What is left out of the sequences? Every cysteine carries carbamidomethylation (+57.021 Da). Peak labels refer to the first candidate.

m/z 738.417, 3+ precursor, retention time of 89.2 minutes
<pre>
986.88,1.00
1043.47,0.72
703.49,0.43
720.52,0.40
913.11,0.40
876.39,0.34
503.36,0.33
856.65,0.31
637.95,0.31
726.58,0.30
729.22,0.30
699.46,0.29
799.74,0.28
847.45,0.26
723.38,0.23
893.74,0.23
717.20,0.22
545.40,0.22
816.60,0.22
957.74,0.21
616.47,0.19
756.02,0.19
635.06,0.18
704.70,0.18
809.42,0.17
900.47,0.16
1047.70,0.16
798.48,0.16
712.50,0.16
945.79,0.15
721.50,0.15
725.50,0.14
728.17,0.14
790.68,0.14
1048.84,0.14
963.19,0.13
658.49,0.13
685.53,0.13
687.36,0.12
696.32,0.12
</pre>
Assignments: 503.36: y4+, 616.47: y5+, 703.49: y6+, 816.60: y7+, 945.79: y8+, 893.74: y15++, 986.88: y17++, 1043.47: y18++, 635.06: b11++, 699.46: b12++, 756.02: b13++, 799.74: b14++, 963.19: b17++, 685.53: y6-H2O+, 798.48: y7-H2O+, 790.68: b14-H2O++
Top candidate: KISVPRDVMLEELSLLTNR
Probability correct: 0.99
Mods: none
Formula: C96H169N27O30S
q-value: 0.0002
Protein match: Myozenin-1 (Myoz1, Q9JK37)
Residues: 37-55
Organism: Mus musculus

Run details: Species of origin: Mus musculus. Peptides were generated by digestion with trypsin. Fragment spectra were generated by CID and measured on LTQ Orbitrap Elite. Low-resolution MS/MS; allow 0.5 m/z on fragment masses.